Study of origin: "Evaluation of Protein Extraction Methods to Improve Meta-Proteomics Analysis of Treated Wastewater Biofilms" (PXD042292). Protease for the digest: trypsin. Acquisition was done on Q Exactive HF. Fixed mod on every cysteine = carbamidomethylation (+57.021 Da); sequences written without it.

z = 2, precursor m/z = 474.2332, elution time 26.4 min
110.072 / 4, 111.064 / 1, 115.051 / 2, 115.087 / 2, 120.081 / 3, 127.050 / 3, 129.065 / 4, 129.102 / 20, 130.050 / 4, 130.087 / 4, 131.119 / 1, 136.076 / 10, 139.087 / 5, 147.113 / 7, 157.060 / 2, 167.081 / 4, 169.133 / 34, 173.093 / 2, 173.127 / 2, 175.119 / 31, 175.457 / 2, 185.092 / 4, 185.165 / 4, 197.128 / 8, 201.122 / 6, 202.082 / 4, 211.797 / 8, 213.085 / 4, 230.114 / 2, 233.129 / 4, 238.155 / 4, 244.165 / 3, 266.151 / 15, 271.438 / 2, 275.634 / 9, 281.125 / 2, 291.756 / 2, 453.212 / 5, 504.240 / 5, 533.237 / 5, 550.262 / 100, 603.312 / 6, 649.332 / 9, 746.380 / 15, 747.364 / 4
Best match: GGSPVPYDR (99%)
Formula: C41H62N12O14; Precursor error: +1.1 ppm; Share of listed intensity explained: 64%; Backbone bonds with an ion: 6 of 8; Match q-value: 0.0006; Organism: Escherichia coli; Neutral mass: 946.452 Da
Ion assignments: b_2 115.051; immonium Y 136.076; int. SP-18 167.081; int. PV-28 169.133; y_1 175.119; int. SP 185.092; int. PV 197.128; b_3 202.082; y_4^2 275.634; b_4-18 281.125; y_3 453.212; y_4-17 533.237; y_4 550.262; y_5 649.332; y_6 746.380